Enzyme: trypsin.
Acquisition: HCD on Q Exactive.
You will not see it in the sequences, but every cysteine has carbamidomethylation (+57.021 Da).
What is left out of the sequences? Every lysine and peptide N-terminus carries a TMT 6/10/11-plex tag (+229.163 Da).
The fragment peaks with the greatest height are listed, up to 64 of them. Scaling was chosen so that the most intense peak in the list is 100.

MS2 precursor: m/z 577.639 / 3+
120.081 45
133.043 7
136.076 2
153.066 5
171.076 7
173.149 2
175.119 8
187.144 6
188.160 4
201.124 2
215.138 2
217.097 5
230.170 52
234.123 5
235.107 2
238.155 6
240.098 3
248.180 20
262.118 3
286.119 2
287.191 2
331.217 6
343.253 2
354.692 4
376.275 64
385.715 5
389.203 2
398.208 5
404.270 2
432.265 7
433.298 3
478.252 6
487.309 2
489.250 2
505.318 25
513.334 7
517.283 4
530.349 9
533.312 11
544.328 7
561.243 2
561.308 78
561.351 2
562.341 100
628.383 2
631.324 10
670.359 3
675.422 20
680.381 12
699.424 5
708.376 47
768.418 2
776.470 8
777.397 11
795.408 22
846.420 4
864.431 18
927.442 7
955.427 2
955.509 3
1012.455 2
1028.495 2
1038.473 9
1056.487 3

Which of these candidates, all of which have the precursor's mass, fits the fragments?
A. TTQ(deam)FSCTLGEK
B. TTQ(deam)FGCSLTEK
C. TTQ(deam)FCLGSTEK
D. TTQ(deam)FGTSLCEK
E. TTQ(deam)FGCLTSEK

TTQ(deam)FSCTLGEK, labeled A. Matched b and y ions: 11 for A, 7 for B, 6 for C, 6 for D and 6 for E.

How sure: confident
Fragment matches: y1 at 376.275; y2 at 505.318; y3 at 562.341; y4 at 675.422; y5 at 776.470; b1 at 331.217; b2 at 432.265; b3 at 561.308; b4 at 708.376; b5 at 795.408; b7 at 1056.487; y2-H2O at 487.309; y3-H2O at 544.328; b5-H2O at 777.397; b7-H2O at 1038.473; a2 at 404.270; a3 at 533.312; a4 at 680.381; a7 at 1028.495; TL-CO internal at 187.144; TL internal at 215.138; FS-H2O internal at 217.097; FS internal at 235.107; immonium F at 120.081; immonium C(cam) at 133.043; intact tag at 230.170